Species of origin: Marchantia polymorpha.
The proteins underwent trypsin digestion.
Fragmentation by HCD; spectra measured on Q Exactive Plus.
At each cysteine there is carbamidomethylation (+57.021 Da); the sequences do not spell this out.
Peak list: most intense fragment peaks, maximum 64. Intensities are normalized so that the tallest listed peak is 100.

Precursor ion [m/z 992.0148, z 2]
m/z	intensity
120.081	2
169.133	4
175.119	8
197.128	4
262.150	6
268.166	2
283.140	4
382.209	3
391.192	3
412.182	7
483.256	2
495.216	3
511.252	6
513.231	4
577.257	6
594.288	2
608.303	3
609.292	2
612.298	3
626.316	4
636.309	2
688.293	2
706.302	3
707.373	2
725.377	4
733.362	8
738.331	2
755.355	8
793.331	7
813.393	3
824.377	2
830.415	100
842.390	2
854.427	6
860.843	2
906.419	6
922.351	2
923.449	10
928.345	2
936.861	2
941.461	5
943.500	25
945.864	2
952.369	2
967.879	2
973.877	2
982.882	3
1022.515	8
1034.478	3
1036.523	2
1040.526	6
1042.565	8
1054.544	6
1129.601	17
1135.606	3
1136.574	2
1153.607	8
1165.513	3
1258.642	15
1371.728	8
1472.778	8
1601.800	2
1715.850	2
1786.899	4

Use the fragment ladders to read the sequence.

With m/z 992.0148 and charge 2+, the precursor has a neutral mass of 1982.015 Da.

Take water plus a proton (19.018) as the start and read the y series from the C-terminus:
y1 175.119: +156.101 = R
y 636.309: +461.190 = an unread stretch
y 733.362: +97.053 = P
y 830.415: +97.053 = P
y 943.500: +113.085 = L/I
y 1042.565: +99.065 = V
y 1129.601: +87.036 = S
y 1258.642: +129.041 = E
y 1371.728: +113.086 = L/I
y 1472.778: +101.050 = T
y 1715.850: +243.072 = maybe D + Q, or E + N; order not shown
y 1786.899: +71.049 = A
Gap between the last y ion and the whole peptide (MH+): 196.12 = maybe P + V; order not shown

The b ladder begins at 1.007 (a proton) and is read from the N-terminus:
b2 197.128: +196.121 = maybe P + V; order not shown
b3 268.166: +71.038 = A
b4 382.209: +114.043 = N
b5 511.252: +129.043 = E
b6 612.298: +101.046 = T
b7 725.377: +113.079 = L/I
b8 854.427: +129.050 = E
b9 941.461: +87.034 = S
b10 1040.526: +99.065 = V
b11 1153.607: +113.081 = L/I

Combined: (196.121 Da)ANETLESVLPP(461.190 Da)R. These steps give only the mass of each gap. I and L are not distinguished.

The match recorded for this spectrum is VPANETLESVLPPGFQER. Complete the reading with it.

- VP: calculated 196.121, observed 196.121
- GFQE: calculated 461.191, observed 461.190
The peptide's calculated mass is 1982.011 Da.

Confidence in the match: 0.98
Fragment annotation:
- 830.415: y7
- 943.500: y8
- 1129.601: y10
- 1258.642: y11
- 923.449: b9-H2O
- 1153.607: b11
- 1022.515: b10-H2O
- 175.119: y1
- 1371.728: y12
- 1042.565: y9
- 733.362: y6
- 1472.778: y13
- 412.182: int. PANE
- 1040.526: b10
- 511.252: b5
- 854.427: b8
- 941.461: b9
- 197.128: b2
- 169.133: a2
- 283.140: int. PAN
- 1786.899: y16
- 626.316: int. PANETL
- 513.231: int. PANET
- 725.377: b7
- 1135.606: b11-H2O
- 612.298: b6
- 813.393: y7-NH3
- 382.209: b4
- 268.166: b3
- 120.081: Imm-F
- 594.288: b6-H2O
- 1715.850: y15
- 636.309: y5
- 707.373: b7-H2O
- 483.256: a5
- 1136.574: b11-NH3